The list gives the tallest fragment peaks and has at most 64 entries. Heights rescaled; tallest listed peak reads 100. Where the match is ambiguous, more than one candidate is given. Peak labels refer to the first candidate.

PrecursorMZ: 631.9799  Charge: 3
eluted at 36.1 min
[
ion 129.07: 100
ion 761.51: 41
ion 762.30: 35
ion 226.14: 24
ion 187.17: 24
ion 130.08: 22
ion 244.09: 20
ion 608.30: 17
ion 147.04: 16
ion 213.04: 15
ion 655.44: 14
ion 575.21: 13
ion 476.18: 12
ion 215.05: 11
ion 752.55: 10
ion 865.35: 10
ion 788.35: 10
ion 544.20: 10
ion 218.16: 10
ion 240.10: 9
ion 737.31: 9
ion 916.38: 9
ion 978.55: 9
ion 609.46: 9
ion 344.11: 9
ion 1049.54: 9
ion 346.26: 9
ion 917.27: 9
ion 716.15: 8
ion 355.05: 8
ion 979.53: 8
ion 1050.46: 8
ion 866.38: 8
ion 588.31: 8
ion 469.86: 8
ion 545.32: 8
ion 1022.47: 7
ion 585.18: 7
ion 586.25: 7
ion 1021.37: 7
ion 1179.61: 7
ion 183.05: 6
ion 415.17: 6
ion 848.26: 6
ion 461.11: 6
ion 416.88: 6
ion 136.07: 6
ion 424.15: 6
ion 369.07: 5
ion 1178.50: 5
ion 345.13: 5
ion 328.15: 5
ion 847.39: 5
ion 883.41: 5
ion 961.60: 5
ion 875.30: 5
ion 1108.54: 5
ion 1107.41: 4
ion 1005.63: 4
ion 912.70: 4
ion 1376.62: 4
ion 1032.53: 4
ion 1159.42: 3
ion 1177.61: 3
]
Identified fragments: {"y1-18": 129.07, "y1": 147.04, "b3^2": 187.17, "y2": 218.16, "y3-18": 328.15, "y3": 346.26, "b5": 585.18, "y5": 608.30, "y5 M+1": 609.46, "y11^2": 655.44, "b6": 716.15, "y13-18^2": 752.55, "y13^2": 761.51, "y7-18": 847.39, "y7 or b15-18^2": 865.35, "y15^2": 883.41, "b8": 916.38, "y8-17": 961.60, "y8": 978.55, "y10": 1178.50}
Candidates, best first:
  (+42.01)-SDKPDMAEIEKFDKAK (near certain, 98%)
Chemical formula: C82H132N20O29S
Theoretical neutral mass: 1892.9190 Da
Explained intensity: 45%
Cleavages seen: 9 of 15
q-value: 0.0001
Observed mass: 1892.918 Da

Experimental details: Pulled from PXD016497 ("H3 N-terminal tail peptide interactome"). The sample originates from Xenopus laevis. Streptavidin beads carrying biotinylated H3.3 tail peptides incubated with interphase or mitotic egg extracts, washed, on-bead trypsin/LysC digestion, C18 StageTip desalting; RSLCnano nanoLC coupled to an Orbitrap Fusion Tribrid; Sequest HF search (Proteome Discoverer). The enzyme used for digestion was trypsin. Fragmentation method: HCD. Expect fragment mass errors of up to 0.5 m/z.